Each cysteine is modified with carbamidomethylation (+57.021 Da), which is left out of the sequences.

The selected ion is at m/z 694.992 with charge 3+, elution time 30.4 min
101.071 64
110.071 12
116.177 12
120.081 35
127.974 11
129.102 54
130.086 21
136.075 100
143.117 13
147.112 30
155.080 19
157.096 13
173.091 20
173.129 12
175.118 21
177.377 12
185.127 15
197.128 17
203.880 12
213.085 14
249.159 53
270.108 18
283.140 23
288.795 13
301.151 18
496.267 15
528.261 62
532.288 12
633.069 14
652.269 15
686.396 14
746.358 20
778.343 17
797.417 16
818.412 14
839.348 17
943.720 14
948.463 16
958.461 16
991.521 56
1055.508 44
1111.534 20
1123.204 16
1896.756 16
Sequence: ATQMPEGGQGAPPM[+15.9949]YQLYK
Reliability: 90%
Modified residues: oxidation on M14 | Elemental formula: C91H139N23O29S2 | Calculated mass: 2081.9550 Da | Bonds covered: 5 of 18 | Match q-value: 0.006 | Residues the ladder does not order: A1-T2, M4-A11, P13-Y18
Interpreted peaks: 147.112 y1+, 958.461 y7+, 1055.508 y8+, 528.261 y8++, 173.091 b2+, 301.151 b3+, 129.102 y1-H2O+, 130.086 y1-NH3+, 797.417 y6-CH4SO+, 991.521 y8-CH4SO+, 155.080 b2-H2O+, 283.140 b3-H2O+, 101.071 Q immonium, 136.075 Y immonium

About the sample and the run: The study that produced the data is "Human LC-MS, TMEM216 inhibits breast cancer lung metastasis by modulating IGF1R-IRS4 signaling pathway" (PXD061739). Sample species: Homo sapiens. Sample details: strain: 293FT; material: cells; genotype: Flag-TMEM216 expression; treatment: Flag pull-down, bait TMEM216; extract: anti-Flag affinity eluate, SDS-PAGE gel band. Digestion enzyme: trypsin. Fragmentation: HCD; instrument: Q Exactive.